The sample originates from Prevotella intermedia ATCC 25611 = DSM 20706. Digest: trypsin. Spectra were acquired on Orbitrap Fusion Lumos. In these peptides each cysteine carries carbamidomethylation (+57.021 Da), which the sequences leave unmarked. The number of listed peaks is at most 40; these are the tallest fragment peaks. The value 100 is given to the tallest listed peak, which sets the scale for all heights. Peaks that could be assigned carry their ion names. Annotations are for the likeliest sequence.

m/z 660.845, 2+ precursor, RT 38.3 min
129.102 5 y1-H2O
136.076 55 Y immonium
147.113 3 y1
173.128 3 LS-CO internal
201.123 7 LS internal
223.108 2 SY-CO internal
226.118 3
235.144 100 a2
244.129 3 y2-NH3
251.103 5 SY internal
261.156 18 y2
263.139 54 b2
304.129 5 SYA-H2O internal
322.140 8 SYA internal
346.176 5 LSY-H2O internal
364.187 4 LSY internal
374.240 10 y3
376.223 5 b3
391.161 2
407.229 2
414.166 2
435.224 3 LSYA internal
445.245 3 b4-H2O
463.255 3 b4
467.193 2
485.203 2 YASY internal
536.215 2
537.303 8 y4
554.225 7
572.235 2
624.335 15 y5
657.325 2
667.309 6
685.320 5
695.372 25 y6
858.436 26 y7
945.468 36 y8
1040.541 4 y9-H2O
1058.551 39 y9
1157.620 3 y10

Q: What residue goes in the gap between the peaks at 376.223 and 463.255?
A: The spacing of 87.032 matches serine (S), whose residue mass is 87.032.

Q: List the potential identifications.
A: YVLSYASYINK
Estimated confidence: 0.99

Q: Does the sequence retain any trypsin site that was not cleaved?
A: No site was missed.

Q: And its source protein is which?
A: Lipocalin-like domain-containing protein (CTI16_01315, A0AAJ3V987), residues 90 to 100 (shared; other genes: 8).

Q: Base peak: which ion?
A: The identity of the m/z 235.144 peak is a2: the first 2 residues (YV), charge 1+, minus CO.